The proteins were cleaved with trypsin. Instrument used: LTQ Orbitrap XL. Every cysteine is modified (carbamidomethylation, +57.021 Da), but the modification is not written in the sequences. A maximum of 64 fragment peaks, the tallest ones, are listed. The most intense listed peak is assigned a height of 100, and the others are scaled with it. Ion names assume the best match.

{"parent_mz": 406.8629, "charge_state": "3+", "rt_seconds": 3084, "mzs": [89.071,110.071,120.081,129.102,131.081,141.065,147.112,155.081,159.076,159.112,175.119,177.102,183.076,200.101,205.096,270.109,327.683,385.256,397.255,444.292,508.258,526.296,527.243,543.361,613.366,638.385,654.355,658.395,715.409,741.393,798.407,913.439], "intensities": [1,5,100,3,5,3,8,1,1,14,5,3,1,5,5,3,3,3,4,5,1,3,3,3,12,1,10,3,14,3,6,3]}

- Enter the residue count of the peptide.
  12 residues long.

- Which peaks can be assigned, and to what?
  147.112 is y1 +K, 397.255 is y3 +HL, 526.296 is y4 +E, 654.355 is y6 +GA, 327.683 is y6^2, 741.393 is y7 +S, 798.407 is y8 +G, 913.439 is y9 +D, 205.096 is b2 +FG, 129.102 is y1-H2O, 177.102 is a2, 131.081 is int. GT-CO, 141.065 is int. GT-H2O, 159.076 is int. GT, 110.071 is H immonium, 120.081 is F immonium

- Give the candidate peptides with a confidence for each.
  FGTDGSGAEHLK
Certainty: firm

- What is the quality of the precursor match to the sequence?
  Calc. m/z 406.8632, error -0.7 ppm.